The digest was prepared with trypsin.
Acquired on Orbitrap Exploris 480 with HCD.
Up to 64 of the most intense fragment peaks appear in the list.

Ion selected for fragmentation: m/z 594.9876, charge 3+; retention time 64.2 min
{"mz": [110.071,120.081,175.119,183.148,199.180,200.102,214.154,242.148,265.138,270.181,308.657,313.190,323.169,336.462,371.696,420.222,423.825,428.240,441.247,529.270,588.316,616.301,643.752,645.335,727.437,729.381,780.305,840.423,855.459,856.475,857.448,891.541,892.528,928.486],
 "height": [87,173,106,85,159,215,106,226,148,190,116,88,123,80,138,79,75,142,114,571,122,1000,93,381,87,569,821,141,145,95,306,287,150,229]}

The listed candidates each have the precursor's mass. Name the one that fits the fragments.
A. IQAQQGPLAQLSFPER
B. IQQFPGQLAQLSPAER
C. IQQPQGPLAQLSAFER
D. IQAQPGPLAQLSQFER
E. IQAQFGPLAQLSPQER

Candidate E: IQAQFGPLAQLSPQER. Matched b and y ions by option: 4 for A, 2 for B, 2 for C, 4 for D and 14 for E.

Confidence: secure
Ion assignments:
ion	m/z
immonium F	120.081
y1	175.119
int(QA)	200.102
a2	214.154
b2	242.148
y4++	265.138
y5++	308.657
b3	313.190
y7-H2O++	420.222
b4	441.247
y4	529.270
b5	588.316
y5	616.301
b6	645.335
y6	729.381
y7-NH3	840.423
b8	855.459
y7	857.448
y8	928.486